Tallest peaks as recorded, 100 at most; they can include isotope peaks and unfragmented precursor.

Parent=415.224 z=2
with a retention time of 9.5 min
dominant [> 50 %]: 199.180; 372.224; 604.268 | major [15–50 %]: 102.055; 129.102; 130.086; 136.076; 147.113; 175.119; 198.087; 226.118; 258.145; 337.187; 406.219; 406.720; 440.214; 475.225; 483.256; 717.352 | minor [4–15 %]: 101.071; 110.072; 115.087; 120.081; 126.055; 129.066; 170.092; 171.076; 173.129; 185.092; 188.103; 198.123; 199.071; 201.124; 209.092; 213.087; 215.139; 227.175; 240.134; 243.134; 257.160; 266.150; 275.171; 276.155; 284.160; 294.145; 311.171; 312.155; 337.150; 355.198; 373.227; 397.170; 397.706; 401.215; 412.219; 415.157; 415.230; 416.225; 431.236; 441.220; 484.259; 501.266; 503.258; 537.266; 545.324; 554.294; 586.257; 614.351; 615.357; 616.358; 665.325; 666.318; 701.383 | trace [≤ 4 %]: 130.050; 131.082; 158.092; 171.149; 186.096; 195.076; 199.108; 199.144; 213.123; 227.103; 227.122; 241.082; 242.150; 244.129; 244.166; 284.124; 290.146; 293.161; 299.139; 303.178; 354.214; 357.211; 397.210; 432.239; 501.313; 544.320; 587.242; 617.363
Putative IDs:
* QSLEPQK	secure
Modifications: none; Formula: C35H60N10O13; Matched intensity: 44%; Cleavages seen: 6 of 6; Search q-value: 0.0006; Precursor neutral mass: 828.433 Da; Residues the ladder does not order: none
Peak identities: y_1 147.113, y_2 275.171, y_3 372.224, y_4 501.266, y_5 614.351, y_6 701.383, y_1-H2O 129.102, y_1-NH3 130.086, y_2-H2O 257.160, y_2-NH3 258.145, y_3-H2O 354.214, y_3-NH3 355.198, y_4-H2O 483.256, b_2-H2O 198.087, b_2-NH3 199.071, b_3-H2O 311.171, b_3-NH3 312.155, b_4-H2O 440.214, b_5-H2O 537.266, b_6-H2O 665.325, a_1 101.071, a_2 188.103, parent-H2O(2+) 406.219, imm E 102.055, y_3 isotope 373.227, parent-H2O(2+) isotope 406.720, b_4-H2O isotope 441.220, y_4-H2O isotope 484.259, y_5 isotope 615.357

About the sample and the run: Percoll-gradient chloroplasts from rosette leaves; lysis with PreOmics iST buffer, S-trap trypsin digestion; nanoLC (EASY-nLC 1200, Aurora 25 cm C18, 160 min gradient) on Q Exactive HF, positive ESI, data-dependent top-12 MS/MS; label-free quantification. Sample details: organism: Arabidopsis thaliana; strain: Col-0; material: purified chloroplasts from rosette leaves; time: about 9 weeks after sowing; medium: potting mix, short day (10 h light); extract: PreOmics iST lysis, S-trap tryptic digest. Enzyme used for proteolysis: trypsin. The instrument was Q Exactive HF, and the fragmentation method was HCD.